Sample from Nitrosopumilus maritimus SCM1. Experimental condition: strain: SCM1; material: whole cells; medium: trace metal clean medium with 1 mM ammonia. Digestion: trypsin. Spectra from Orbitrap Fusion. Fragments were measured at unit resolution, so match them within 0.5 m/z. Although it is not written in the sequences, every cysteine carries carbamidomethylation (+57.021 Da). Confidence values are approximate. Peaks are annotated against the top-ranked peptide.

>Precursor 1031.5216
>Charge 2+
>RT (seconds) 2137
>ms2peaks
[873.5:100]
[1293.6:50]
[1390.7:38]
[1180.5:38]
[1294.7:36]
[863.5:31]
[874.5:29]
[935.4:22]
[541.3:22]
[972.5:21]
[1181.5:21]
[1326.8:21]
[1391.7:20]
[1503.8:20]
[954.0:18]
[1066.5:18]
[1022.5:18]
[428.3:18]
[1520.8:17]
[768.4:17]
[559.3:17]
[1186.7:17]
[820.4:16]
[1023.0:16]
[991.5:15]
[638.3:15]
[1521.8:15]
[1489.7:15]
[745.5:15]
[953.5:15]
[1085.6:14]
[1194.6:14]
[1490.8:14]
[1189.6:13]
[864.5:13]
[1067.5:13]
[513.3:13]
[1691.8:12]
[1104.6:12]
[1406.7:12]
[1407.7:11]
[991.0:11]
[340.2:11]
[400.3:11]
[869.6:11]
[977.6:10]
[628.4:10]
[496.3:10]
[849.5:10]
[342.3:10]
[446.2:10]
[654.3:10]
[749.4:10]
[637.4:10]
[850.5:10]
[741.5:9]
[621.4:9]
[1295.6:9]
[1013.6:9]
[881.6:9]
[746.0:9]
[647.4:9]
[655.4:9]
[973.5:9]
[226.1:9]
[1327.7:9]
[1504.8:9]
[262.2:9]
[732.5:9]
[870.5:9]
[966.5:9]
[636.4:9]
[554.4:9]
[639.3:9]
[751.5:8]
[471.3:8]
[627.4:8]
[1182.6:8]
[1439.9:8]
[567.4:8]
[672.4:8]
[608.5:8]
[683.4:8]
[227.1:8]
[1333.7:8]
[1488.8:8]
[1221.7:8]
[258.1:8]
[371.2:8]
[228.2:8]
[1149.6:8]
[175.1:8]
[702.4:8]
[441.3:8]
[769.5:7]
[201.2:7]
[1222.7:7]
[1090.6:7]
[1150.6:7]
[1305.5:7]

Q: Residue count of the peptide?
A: The peptide has 19 residues.

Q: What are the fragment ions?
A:
y3-NH3	342.3
b5-H2O	428.3
b5	446.2
b6-H2O	541.3
b6	559.3
y5	647.4
b7-H2O	654.3
b7	672.4
y7	873.5
y7 13C	874.5
y8	972.5
y8 13C	973.5
b10	977.6
p-H2O²⁺	1022.5
y9	1085.6
b11	1090.6
y10	1186.7
b12	1189.6
y11	1333.7
y12	1390.7
y12 13C	1391.7
y13	1503.8
y13 13C	1504.8

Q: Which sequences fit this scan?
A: TTGADIIGM(+15.99)TLVPECQLAR (prob. 99%)

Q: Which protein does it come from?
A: S-methyl-5'-thioadenosine phosphorylase (mtnP, A9A3N5), residues 178 to 196.

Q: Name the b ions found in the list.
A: b5, b6, b7, b10, b11 and b12.

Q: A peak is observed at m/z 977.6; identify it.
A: m/z 977.6 is assigned as b10, that is, the first 10 residues (TTGADIIGMT), charge 1+.

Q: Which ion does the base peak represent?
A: Identity of m/z 873.5: y7 - the last 7 residues (PECQLAR), charge 1+.